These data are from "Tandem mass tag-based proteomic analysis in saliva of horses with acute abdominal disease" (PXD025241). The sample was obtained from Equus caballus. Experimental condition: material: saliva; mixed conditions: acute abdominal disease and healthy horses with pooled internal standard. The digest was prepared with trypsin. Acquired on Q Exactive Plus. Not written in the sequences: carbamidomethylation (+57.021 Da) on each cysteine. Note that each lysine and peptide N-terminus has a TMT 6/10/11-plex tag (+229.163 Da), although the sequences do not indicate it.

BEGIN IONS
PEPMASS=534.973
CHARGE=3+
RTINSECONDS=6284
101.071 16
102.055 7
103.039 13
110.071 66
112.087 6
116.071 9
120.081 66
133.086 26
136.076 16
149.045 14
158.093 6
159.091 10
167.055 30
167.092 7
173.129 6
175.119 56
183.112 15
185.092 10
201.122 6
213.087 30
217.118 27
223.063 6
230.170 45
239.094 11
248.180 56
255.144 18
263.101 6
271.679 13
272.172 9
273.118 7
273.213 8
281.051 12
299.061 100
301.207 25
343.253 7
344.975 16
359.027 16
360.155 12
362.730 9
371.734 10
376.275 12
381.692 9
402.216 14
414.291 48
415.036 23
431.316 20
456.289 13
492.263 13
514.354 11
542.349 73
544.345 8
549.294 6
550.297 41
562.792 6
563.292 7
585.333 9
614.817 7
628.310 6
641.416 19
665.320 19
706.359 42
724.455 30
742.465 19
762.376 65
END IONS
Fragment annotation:
- 542.349: b3
- 120.081: immonium F
- 762.376: y6
- 175.119: y1
- 414.291: b2
- 230.170: whole tag
- 550.297: y4
- 724.455: b5-H2O
- 301.207: b1
- 742.465: b5
- 665.320: y5
- 641.416: b4
- 101.071: immonium Q
- 360.155: int. PDF
- 514.354: a3
- 381.692: y6^2+
- 273.213: a1
- 273.118: y2-NH3
- 158.093: y1-NH3
- 112.087: immonium R-NH3
Likeliest peptide: ALQVTVPDFLDR (prob. 99%)
Modifications: only the fixed ones; Share of listed intensity explained: 43%; Protein's organism: Equus caballus; Precursor neutral mass: 1601.897 Da; Residues the ladder does not order: F9-D11